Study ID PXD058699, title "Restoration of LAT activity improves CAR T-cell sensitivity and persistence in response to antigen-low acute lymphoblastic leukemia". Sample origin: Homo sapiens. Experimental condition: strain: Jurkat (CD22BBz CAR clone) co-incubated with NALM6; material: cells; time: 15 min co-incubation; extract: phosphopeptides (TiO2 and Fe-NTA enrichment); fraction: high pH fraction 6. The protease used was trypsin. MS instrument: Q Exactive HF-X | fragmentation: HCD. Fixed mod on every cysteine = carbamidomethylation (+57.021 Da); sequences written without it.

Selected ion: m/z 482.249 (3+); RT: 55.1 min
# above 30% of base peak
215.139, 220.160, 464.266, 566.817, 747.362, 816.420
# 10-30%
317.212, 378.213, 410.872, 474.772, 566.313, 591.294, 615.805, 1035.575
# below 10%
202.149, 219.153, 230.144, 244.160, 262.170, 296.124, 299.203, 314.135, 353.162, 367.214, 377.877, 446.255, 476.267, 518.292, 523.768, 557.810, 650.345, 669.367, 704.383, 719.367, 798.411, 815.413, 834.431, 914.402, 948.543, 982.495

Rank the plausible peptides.
TLPSK(+4)PS(ph)WPSEK(+4)
Conf.: high

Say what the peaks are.
* 367.214 = y3
* 464.266 = y4
* 650.345 = y5
* 914.402 = y7
* 523.768 = y8^2
* 615.805 = y10^2
* 410.872 = y10^3
* 215.139 = b2
* 262.170 = y2-H2O
* 446.255 = y4-H2O
* 719.367 = y6-H3PO4
* 816.420 = y7-H3PO4
* 948.543 = y8-H3PO4
* 474.772 = y8-H3PO4^2
* 1035.575 = y9-H3PO4
* 518.292 = y9-H3PO4^2
* 566.817 = y10-H3PO4^2
* 202.149 = SK(+4)-H2O internal
* 220.160 = SK(+4) internal
* 296.124 = PSE-H2O internal
* 299.203 = PSK(+4)-H2O internal
* 314.135 = PSE internal
* 317.212 = PSK(+4) internal